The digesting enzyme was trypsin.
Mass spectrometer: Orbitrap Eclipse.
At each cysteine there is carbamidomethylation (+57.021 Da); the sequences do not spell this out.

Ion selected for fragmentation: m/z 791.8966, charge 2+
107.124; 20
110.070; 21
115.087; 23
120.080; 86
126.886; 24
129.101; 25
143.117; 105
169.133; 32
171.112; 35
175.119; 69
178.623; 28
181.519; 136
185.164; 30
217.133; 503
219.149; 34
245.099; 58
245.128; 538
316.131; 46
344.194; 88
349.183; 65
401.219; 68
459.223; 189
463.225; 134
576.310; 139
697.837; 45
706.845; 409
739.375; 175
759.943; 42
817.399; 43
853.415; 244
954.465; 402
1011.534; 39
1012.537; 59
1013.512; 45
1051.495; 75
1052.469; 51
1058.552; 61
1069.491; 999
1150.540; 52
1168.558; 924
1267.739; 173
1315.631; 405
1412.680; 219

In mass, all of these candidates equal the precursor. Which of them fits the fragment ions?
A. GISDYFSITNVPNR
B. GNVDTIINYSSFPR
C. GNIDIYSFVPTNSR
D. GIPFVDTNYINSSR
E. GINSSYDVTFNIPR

Answer: D
b and y ions matched: 4 for A, 1 for B, 1 for C, 13 for D and 5 for E.

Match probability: 0.99
Identified fragments:
120.080 → imm. F
143.117 → a2
171.112 → b2
175.119 → y1
245.128 → y2-NH3
344.194 → int PFV
349.183 → y3
459.223 → int PFVD
463.225 → y4
576.310 → y5
697.837 → y12-H2O++
706.845 → y12++
739.375 → y6
853.415 → y7
954.465 → y8
1052.469 → y9-NH3
1069.491 → y9
1150.540 → y10-H2O
1168.558 → y10
1315.631 → y11
1412.680 → y12